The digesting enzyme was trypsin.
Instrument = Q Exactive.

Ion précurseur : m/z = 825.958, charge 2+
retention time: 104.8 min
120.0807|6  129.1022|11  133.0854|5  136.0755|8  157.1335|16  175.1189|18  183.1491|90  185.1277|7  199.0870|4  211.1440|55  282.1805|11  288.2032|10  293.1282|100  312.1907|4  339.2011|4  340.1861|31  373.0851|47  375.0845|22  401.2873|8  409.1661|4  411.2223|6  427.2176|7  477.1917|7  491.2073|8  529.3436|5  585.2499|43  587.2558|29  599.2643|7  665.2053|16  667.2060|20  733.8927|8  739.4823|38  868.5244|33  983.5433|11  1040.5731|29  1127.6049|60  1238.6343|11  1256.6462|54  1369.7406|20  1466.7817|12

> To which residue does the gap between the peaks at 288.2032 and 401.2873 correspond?
The gap is 113.0841, which matches leucine or isoleucine (L/I), residue mass 113.0841.

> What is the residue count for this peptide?
15 amino acid residues.

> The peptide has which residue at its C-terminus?
R, arginine.

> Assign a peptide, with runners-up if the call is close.
ALPLESGDEPLQILR (confident, 99%)

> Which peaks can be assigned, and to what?
175.1189 [y(1)], 288.2032 [y(2)], 401.2873 [y(3)], 529.3436 [y(4)], 739.4823 [y(6)], 868.5244 [y(7)], 983.5433 [y(8)], 1040.5731 [y(9)], 1127.6049 [y(10)], 1256.6462 [y(11)], 1369.7406 [y(12)], 1466.7817 [y(13)], 733.8927 [y(13)^2], 185.1277 [b(2)], 282.1805 [b(3)], 1238.6343 [y(11)-H2O], 157.1335 [a(2)], 339.2011 [internal PLQ], 340.1861 [internal PLE], 427.2176 [internal PLES], 599.2643 [internal PLESGD]